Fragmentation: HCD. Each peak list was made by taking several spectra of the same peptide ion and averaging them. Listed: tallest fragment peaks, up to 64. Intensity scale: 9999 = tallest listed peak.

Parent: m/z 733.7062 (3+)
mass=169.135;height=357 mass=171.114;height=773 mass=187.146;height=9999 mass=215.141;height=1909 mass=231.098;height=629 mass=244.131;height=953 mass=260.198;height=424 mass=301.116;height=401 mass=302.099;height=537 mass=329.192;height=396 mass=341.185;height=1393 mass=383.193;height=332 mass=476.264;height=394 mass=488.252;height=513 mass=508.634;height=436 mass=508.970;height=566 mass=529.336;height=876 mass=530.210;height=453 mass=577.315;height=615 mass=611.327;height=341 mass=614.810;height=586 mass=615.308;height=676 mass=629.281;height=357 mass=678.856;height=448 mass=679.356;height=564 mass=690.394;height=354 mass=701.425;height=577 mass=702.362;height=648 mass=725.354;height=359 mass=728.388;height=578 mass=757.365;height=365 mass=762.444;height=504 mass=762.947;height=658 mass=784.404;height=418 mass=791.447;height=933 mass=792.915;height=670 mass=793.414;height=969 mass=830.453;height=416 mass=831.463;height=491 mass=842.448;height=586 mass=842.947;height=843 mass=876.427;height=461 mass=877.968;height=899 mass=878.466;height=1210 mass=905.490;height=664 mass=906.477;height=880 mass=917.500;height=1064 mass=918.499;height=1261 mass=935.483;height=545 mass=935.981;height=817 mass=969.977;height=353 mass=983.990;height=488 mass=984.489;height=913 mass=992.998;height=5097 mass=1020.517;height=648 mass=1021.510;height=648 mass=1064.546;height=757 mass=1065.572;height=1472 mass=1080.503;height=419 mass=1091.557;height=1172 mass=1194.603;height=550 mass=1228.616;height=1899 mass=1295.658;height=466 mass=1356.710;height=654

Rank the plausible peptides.
TLN(+0.98)DAVEVKHADNTLTFGPR
How sure: firm, 99%

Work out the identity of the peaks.
mz,ion
329.192,y3+
476.264,y4+
577.315,y5+
690.394,y6+
791.447,y7+
905.490,y8+
1020.517,y9+
1091.557,y10+
1228.616,y11+
614.810,y11++
1356.710,y12+
678.856,y12++
728.388,y13++
792.915,y14++
842.448,y15++
877.968,y16++
935.483,y17++
992.998,y18++
215.141,b2+
615.308,b6+
784.404,y14-NH3++
983.990,y18-H2O++
984.489,y18-NH3++
187.146,a2+
171.114,AV internal
301.116,ADN internal
302.099,N(+0.98)DA internal
679.356,y12++ isotope
793.414,y14++ isotope
842.947,y15++ isotope
878.466,y16++ isotope
935.981,y17++ isotope
1021.510,y9+ isotope

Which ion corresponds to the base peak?
m/z 187.146 is labelled a2+, which refers to the first 2 residues (TL), charge 1+, minus CO.

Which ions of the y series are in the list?
y3, y4, y5, y6, y7, y8, y9, y10, y11, y12, y13, y14, y15, y16, y17 and y18.

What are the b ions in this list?
b2 and b6.